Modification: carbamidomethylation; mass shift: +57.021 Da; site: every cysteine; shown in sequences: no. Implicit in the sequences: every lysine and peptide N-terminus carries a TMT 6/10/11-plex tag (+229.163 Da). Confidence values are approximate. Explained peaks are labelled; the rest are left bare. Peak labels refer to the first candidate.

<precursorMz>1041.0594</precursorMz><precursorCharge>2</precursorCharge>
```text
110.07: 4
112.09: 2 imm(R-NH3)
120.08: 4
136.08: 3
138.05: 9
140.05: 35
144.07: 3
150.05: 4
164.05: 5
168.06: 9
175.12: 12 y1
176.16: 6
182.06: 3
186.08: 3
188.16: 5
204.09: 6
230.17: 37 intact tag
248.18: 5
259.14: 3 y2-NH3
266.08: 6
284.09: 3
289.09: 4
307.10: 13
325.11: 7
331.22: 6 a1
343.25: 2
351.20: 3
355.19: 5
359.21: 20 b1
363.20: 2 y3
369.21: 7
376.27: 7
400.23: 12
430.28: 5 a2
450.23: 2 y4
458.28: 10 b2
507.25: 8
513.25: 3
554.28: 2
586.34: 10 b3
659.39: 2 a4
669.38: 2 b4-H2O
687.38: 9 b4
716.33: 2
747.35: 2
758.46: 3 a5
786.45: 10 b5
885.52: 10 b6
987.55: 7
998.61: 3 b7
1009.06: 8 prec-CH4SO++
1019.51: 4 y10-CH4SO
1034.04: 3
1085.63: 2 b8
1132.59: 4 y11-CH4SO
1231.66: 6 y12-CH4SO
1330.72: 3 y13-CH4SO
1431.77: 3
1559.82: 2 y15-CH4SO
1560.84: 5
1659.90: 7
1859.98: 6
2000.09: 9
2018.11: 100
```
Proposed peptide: EVQTVVLSNIATM(ox)SSTR, probability 99%
Mods: oxidation on M13 | Chemical formula: C84[13C]4H154N23[15N]O31S | Share of listed intensity explained: 35% | Cleavages seen: 11 of 16 | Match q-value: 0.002 | Protein match: Clathrin/coatomer adaptor adaptin-like N-terminal domain-containing protein (NEMVEDRAFT_v1g134675, A7SW11) | Position in protein: 335-351 | Taxon: Nematostella vectensis | Order not fixed by the main ion series: N9-M13, S15-T16

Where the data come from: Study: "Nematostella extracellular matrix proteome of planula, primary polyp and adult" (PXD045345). This one is from Nematostella vectensis. The sample: material: decellularized mesoglea (extracellular matrix). The protease used was trypsin. Mass spectrometer: Q Exactive.